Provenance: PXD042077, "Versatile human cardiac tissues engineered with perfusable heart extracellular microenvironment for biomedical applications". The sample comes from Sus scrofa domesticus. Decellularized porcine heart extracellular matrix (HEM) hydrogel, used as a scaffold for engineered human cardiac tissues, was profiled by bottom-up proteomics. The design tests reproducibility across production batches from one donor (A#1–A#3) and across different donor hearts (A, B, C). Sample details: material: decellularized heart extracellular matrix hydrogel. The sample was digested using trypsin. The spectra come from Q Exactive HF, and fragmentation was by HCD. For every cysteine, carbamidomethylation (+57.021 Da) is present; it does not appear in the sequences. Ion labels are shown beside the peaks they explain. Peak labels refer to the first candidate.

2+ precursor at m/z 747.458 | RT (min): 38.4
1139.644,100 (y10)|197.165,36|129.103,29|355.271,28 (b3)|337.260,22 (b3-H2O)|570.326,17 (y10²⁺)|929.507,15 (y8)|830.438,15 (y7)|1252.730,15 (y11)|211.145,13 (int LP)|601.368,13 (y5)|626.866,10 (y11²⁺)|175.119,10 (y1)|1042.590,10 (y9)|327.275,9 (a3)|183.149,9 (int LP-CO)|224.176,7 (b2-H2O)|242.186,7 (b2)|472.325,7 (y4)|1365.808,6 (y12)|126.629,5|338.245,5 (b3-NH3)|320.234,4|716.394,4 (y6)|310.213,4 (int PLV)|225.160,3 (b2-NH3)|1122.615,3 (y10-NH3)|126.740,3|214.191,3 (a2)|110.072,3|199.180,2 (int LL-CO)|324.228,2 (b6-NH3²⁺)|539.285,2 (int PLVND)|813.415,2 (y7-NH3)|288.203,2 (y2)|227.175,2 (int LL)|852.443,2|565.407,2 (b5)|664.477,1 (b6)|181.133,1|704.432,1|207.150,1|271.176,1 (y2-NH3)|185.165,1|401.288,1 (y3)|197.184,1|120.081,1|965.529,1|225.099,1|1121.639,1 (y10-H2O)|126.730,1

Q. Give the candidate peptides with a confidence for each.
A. KLLPLVNDEALIR 99%

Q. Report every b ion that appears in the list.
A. b2, b3, b5 and b6.